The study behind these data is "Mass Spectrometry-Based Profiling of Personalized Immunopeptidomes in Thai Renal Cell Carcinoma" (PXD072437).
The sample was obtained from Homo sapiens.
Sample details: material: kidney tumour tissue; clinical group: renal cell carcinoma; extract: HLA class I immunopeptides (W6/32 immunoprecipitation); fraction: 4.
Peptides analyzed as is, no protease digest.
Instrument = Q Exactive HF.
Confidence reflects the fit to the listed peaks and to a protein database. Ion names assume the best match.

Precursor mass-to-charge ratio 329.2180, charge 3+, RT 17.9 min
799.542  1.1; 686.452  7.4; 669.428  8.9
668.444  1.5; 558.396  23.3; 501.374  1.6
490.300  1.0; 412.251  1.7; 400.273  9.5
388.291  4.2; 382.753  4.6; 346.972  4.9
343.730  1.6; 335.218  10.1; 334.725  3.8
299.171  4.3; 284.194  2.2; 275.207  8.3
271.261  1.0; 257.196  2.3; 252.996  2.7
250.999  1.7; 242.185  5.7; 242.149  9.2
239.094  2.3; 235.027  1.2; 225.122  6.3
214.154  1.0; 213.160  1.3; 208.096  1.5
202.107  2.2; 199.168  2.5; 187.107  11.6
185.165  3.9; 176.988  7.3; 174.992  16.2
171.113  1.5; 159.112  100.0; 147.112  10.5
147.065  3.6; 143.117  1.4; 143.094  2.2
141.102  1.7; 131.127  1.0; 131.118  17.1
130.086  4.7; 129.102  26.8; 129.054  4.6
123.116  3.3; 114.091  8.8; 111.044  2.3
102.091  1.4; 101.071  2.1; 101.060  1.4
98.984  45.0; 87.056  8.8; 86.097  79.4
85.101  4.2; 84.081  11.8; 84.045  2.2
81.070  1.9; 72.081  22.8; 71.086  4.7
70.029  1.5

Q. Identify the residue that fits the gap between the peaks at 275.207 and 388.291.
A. Taking the difference yields 113.084, in agreement with leucine or isoleucine (L/I), residue mass 113.084.

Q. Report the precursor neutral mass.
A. That works out to 984.632 Da: (m/z − 1.00728) × 3.

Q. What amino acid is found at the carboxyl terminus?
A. Lysine [K].

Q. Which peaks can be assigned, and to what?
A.
72.081 imm. V
84.045 imm. Q-NH3
84.081 imm. K-NH3
86.097 imm. L/I
101.071 imm. Q
129.102 y(1)-H2O
130.086 y(1)-NH3
143.117 int GL-CO
147.112 y(1)
159.112 a(2)
171.113 int GL
185.165 int VL-CO
187.107 b(2)
213.160 int VL
214.154 int LQ-CO
242.149 int LQ
242.185 int LK
257.196 y(2)-H2O
275.207 y(2)
284.194 int GLL
299.171 int LQG
335.218 y(6)-NH3^2
343.730 y(6)^2
388.291 y(3)
400.273 y(7)^2
412.251 int LQGL
501.374 y(4)
558.396 y(5)
669.428 y(6)-NH3
686.452 y(6)
799.542 y(7)

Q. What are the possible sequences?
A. SVLQGLLKK (confidence 99%)

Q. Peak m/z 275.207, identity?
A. What appears at m/z 275.207 is y(2), namely the last 2 residues (KK), charge 1+.

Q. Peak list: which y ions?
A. y1, y2, y3, y4, y5, y6 and y7.

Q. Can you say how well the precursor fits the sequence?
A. The theoretical value, m/z 329.2183, yields a relative error of -1.0 ppm.

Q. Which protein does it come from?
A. Zinc finger MIZ domain-containing protein 2 (ZMIZ2, Q8NF64), residues 548 to 556; number of other genes with the same peptide: 1.